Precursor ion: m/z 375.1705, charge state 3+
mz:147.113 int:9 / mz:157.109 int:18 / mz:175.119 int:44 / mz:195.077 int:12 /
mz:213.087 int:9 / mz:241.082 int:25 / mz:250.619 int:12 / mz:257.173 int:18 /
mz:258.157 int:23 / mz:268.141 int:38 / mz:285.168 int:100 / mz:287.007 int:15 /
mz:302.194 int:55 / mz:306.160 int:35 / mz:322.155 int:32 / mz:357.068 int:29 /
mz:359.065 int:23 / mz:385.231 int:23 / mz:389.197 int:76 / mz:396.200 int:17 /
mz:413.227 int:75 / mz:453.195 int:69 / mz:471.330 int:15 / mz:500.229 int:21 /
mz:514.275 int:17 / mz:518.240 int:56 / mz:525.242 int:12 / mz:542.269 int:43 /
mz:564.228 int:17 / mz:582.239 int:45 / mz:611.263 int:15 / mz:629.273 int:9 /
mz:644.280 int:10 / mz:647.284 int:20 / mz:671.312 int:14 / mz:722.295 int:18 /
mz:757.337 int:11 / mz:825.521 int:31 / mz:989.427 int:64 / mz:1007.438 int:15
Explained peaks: y1 +R 175.119; y2 +M[Oxidation] 322.155; y3 +M 453.195; y4 +E 582.239; b2 +RQ 285.168; b3 +Q 413.227; b4 +E 542.269; b5 +E 671.312; y1-H2O 157.109; y2-CH4SO 258.157; y3-CH4SO 389.197; y4-CH4SO 518.240; y4-H2O 564.228; y5-CH4SO 647.284; b2-NH3 268.141; b3-NH3 396.200; b4-NH3 525.242; a2 257.173; a3 385.231; a4 514.275
Assignment: RQQEEMM[Oxidation]R (confidence 0.50) or RQQEEM[Oxidation]MR (confidence 0.45)
Protein match: Non-POU domain-containing octamer-binding protein (Nono, Q99K48)
Position in protein: 359-366
Taxon: Mus musculus

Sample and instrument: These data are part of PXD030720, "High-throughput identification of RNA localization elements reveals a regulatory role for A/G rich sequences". The material is from Mus musculus. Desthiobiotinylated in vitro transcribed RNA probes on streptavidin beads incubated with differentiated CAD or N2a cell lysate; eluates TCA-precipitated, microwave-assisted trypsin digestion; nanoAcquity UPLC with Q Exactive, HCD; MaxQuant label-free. Sample conditions: material: RNA pull-down eluate from differentiated neuronal cell lysate; extract: desthiobiotinylated RNA affinity purification. Proteolysis: trypsin. Measured on Q Exactive HF. The software merged each recognised isotope cluster into one peak at charge 1.